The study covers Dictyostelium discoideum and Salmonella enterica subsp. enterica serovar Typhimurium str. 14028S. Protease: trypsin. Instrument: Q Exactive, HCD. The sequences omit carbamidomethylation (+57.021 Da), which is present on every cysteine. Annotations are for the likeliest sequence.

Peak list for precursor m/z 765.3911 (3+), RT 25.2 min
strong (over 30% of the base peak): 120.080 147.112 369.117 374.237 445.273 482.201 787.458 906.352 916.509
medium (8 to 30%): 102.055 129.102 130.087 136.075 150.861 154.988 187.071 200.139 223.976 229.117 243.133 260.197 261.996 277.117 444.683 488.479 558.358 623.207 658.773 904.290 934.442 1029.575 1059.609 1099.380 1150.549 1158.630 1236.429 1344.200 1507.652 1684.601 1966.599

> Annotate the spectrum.
445.273 -> y4; 787.458 -> y7; 147.112 -> y1; 374.237 -> y3; 120.080 -> immonium F; 916.509 -> y8; 906.352 -> b8-H2O; 260.197 -> y2; 558.358 -> y5; 1158.630 -> y10; 623.207 -> b5; 1029.575 -> y9; 243.133 -> EL internal; 229.117 -> DL internal; 129.102 -> y1-H2O; 130.087 -> y1-NH3; 277.117 -> b2; 102.055 -> immonium E

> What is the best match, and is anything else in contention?
FEACDLTSIVELETQIANIK, 0.99

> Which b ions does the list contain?
b2 and b5.